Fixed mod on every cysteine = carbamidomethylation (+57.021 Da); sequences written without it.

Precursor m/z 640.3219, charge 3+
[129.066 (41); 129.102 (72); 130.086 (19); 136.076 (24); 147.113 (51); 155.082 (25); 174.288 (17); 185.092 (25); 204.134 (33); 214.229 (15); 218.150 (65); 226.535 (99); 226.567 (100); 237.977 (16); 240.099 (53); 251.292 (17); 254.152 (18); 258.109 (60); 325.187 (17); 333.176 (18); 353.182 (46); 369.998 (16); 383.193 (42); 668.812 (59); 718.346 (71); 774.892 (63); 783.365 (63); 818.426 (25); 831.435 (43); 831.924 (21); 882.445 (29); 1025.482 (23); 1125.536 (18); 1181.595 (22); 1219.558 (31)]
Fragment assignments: 147.113 y1 +K, 218.150 y2 +A, 333.176 y3 +D, 668.812 y12²⁺, 718.346 y13²⁺ +V, 774.892 y14²⁺ +I, 831.435 y15²⁺ +I, 258.109 b2 +EQ, 129.102 y1-H2O, 130.086 y1-NH3, 240.099 b2-H2O, 353.182 b3-H2O, 136.076 immonium Y
Ranked matches:
1. EQIIVANRPDSYAEDAK (confident)
PTMs: none | Calculated monoisotopic mass: 1917.9432 Da | Precursor error: +0.3 ppm | Matched intensity: 48% | Bond coverage: 7 of 16 | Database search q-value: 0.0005 | Source protein: Acetohydroxy-acid reductoisomerase (FOMPIDRAFT_1028183, S8G0C6) | Specificity: one end was not made by the enzyme

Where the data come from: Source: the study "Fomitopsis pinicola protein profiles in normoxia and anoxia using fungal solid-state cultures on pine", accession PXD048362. The sample originates from Fomitopsis pinicola. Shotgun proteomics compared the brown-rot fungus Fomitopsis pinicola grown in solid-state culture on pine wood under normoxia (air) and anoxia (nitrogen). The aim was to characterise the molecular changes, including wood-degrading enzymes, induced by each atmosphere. Cleavage enzyme: trypsin. Data acquired on Orbitrap Exploris 480.